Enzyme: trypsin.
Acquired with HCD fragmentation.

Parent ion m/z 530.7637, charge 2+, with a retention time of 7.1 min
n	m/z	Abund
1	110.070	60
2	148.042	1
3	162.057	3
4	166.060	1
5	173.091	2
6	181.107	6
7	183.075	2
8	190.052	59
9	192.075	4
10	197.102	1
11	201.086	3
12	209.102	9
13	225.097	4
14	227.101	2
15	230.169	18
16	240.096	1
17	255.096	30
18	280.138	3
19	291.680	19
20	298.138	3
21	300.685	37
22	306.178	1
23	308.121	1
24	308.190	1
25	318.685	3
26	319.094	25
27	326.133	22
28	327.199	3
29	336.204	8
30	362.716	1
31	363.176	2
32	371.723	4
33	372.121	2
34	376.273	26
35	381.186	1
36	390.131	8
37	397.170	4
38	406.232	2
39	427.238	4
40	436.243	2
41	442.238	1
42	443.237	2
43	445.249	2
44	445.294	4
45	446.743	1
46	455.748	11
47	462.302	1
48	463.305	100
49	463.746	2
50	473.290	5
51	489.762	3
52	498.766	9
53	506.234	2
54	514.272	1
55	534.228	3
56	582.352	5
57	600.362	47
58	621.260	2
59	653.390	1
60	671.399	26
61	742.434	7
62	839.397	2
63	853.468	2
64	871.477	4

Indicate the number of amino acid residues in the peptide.
The peptide is 7 residues long.

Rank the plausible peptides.
[+42.0106]-M[+15.9949]EAAHSK[+229.1629], secure

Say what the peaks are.
110.070 imm H; 162.057 a1; 173.091 internal EA-CO; 181.107 internal AH-CO; 183.075 internal EA-H2O; 190.052 b1; 197.102 internal HS-CO; 201.086 internal EA; 209.102 internal AH; 225.097 internal HS; 230.169 intact tag; 255.096 b2-CH4SO; 280.138 internal AAH; 319.094 b2; 326.133 b3-CH4SO; 327.199 y4-H2O^2; 336.204 y4^2; 362.716 y5-H2O^2; 371.723 y5^2; 372.121 b3-H2O; 376.273 y1; 390.131 b3; 397.170 b4-CH4SO; 427.238 y6-H2O^2; 436.243 y6^2; 445.294 y2-H2O; 463.305 y2; 498.766 precursor-CH4SO^2; 534.228 b5-CH4SO; 582.352 y3-H2O; 600.362 y3; 621.260 b6-CH4SO; 653.390 y4-H2O; 671.399 y4; 742.434 y5; 853.468 y6-H2O; 871.477 y6

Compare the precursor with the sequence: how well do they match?
Error in ppm: -8.8 (calculated m/z 530.7684).

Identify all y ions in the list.
y1, y2, y3, y4, y5 and y6.